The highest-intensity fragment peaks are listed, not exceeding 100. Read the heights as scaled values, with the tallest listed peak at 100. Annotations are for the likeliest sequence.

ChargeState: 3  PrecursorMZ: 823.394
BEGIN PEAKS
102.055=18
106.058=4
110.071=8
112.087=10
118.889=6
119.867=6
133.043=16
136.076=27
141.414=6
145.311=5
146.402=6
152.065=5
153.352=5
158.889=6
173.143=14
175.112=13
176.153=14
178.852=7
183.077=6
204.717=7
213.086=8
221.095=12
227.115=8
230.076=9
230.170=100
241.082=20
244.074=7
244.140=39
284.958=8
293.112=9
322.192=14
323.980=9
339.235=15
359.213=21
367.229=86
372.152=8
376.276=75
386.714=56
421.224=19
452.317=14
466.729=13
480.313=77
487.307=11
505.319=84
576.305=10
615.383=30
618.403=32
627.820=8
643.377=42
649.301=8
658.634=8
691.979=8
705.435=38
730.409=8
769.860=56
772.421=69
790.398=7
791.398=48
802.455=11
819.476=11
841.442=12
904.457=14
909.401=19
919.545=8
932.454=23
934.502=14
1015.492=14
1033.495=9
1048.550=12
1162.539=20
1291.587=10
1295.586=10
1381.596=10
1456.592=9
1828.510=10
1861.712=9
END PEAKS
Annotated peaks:
| m/z | ion |
|---|---|
| 376.276 | y1 |
| 505.319 | y2 |
| 618.403 | y3 |
| 705.435 | y4 |
| 819.476 | y5 |
| 934.502 | y6 |
| 1048.550 | y7 |
| 367.229 | b1 |
| 480.313 | b2 |
| 643.377 | b3 |
| 322.192 | b3++ |
| 772.421 | b4 |
| 386.714 | b4++ |
| 932.454 | b5 |
| 466.729 | b5++ |
| 1033.495 | b6 |
| 1162.539 | b7 |
| 1291.587 | b8 |
| 487.307 | y2-H2O |
| 802.455 | y5-NH3 |
| 1015.492 | b6-H2O |
| 339.235 | a1 |
| 452.317 | a2 |
| 615.383 | a3 |
| 904.457 | a5 |
| 230.076 | internal ND |
| 293.112 | internal YE |
| 102.055 | immonium E |
| 110.071 | immonium H |
| 133.043 | immonium C(cam) |
| 136.076 | immonium Y |
| 230.170 | whole tag |
Putative IDs:
1. (+229.16)-HLYEC(+57.02)TEEENDNSLEK(+229.16) (0.99)
Share of listed intensity explained: 65%
Bond coverage: 15 of 15
From protein: GATOR2 complex protein MIOS (MIOS, Q9NXC5)
Protein's organism: Homo sapiens
Measured neutral mass: 2467.160 Da
Residues whose order the peaks leave open: none

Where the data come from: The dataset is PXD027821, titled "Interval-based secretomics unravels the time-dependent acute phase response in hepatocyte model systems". Material from Homo sapiens was analysed. Recorded for this sample: material: secretome (cell culture supernatant). Protease used: trypsin. What were the spectra measured on? Q Exactive.